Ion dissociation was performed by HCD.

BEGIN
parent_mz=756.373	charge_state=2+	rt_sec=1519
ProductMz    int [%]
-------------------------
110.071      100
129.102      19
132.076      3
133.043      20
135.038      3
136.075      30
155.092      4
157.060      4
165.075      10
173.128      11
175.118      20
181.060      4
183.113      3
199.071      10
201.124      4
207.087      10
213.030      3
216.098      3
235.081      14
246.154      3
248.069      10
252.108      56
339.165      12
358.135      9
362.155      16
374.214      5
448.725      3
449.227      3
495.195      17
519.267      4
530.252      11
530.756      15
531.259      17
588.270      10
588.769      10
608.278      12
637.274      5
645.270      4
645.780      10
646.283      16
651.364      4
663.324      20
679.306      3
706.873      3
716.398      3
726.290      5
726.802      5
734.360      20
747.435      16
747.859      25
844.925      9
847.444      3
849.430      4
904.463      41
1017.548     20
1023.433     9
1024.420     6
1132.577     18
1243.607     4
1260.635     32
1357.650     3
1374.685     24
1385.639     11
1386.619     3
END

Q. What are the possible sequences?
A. HNQDLGLAGSC(cam)LAR, 0.99

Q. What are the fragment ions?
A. immonium H = 110.07, immonium C(cam) = 133.04, y1 = 175.12, internal AGS = 216.10, b2-NH3 = 235.08, y2 = 246.15, internal SC(cam) = 248.07, b2 = 252.11, internal NQD = 358.14, b3-H2O = 362.16, b4 = 495.20, y4 = 519.27, b5 = 608.28, y6 = 663.32, y7 = 734.36, precursor-NH3²⁺ = 747.86, y8 = 847.44, b8 = 849.43, y9 = 904.46, y10 = 1017.55, y11 = 1132.58, y12-NH3 = 1243.61, y12 = 1260.64, y13-NH3 = 1357.65, y13 = 1374.69

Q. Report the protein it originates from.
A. Collagen alpha-2(IV) chain (COL4A2, P08572), residues 1527 to 1540.